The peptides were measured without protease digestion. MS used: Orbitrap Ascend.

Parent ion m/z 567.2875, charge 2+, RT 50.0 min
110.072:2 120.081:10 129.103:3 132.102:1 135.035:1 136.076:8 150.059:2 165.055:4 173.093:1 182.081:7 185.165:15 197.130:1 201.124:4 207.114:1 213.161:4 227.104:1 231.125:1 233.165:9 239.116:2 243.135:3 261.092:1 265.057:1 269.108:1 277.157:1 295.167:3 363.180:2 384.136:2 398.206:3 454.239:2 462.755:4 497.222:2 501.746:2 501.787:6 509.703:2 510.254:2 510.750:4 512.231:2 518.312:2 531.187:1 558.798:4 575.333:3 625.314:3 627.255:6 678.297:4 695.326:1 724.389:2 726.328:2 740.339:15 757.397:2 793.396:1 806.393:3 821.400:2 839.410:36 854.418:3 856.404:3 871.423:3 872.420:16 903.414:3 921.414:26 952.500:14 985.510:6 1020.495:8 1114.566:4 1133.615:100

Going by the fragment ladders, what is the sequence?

From precursor m/z 567.2875 and charge 2+, the neutral mass comes to 1132.560 Da.

y series (read from the C-terminus; start 19.018, water plus a proton):
y1 182.081: +163.063 = Y
y2 295.167: +113.086 = L/I
y ion 678.297: +383.130 = unidentified residues
y ion 806.393: +128.096 = K
y ion 921.414: +115.021 = D
y ion 1020.495: +99.081 = V
Spacing between the final y ion and MH+: 113.07 = L/I

b ions, from the N-terminus, starting at a proton (1.007):
b2 213.161: +212.154 = a gap, perhaps L/I + V
b ion 724.389: +511.228 = unidentified residues
b ion 839.410: +115.021 = D
b ion 952.500: +113.090 = L/I
Interval from the last b ion to the full peptide (MH+ less H2O): 163.06 = Y

b 724.389 plus y 678.297 differs from the neutral mass plus two protons by 268.11 = a gap, perhaps H + M

Together the steps give LVDK<gap 268.11>DLY, with each open stretch written as its mass. Mass does not tell L from I, so L stands for either.

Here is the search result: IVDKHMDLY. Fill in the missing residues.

268.11 Da is HM, whose residues add up to 268.099.
Whole peptide: calculated 1132.559 Da, measured 1132.560.

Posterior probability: 0.99
Peak annotations: 839.410 (b(7)); 921.414 (y(7)); 185.165 (a(2)); 952.500 (b(8)); 136.076 (imm(Y)); 1020.495 (y(8)); 182.081 (y(1)); 510.750 (y(8)++); 213.161 (b(2)); 678.297 (y(5)); 295.167 (y(2)); 575.333 (b(5)-H2O); 806.393 (y(6)); 903.414 (y(7)-H2O); 724.389 (b(6)); 512.231 (internal DKHM); 501.746 (y(8)-H2O++); 821.400 (b(7)-H2O); 497.222 (internal HMDL); 384.136 (internal HMD); 110.072 (imm(H)); 277.157 (y(2)-H2O)